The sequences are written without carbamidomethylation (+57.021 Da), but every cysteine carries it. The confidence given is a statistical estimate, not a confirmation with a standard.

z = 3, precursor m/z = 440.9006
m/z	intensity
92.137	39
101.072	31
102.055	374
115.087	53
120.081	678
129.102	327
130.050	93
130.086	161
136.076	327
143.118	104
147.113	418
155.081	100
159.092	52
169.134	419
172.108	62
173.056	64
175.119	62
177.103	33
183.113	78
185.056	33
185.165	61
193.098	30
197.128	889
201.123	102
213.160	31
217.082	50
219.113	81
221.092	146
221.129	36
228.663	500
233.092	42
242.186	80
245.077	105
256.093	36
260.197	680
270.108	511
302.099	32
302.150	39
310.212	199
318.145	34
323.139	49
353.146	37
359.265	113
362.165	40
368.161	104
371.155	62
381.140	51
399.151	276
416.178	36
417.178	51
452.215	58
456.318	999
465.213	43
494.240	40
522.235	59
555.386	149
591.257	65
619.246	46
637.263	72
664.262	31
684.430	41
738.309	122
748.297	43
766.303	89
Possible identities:
- YGFPGDEVPVIK | very high
Molecular formula: C63H93N13O18 | Monoisotopic mass: 1319.6762 Da | Intensity explained: 86% | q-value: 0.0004 | Protein's organism: Coprothermobacter proteolyticus | Measured neutral mass: 1319.680 Da | Stretches of unproven order: Y1-G2
Ion assignments: 102.055 Imm-E | 120.081 Imm-F | 129.102 y1-H2O | 130.086 y1-NH3 | 136.076 Imm-Y | 147.113 y1 | 155.081 PG internal | 169.134 VP-CO internal | 173.056 GD internal | 185.165 VI-CO internal | 193.098 a2 | 197.128 VP internal | 213.160 VI internal | 217.082 DE-CO internal | 221.092 b2 | 228.663 y4^2+ | 242.186 y2-H2O | 245.077 DE internal | 260.197 y2 | 270.108 PGD internal | 302.099 GDE internal | 302.150 GFP internal | 310.212 PVI internal | 359.265 y3 | 368.161 b3 | 399.151 PGDE internal | 417.178 FPGD internal | 456.318 y4 | 465.213 b4 | 494.240 a5 | 522.235 b5 | 555.386 y5 | 619.246 b6-H2O | 637.263 b6 | 684.430 y6 | 738.309 a7 | 748.297 b7-H2O | 766.303 b7

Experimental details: Experimental condition: organism: SEM1b microbial consortium (Ruminiclostridium thermocellum, Coprothermobacter proteolyticus, Methanothermobacter thermautotrophicus and others); material: cells from culture; medium: spruce cellulose medium; time: 38 h. The peptides result from digestion with trypsin. Fragmentation: HCD; instrument: Q Exactive.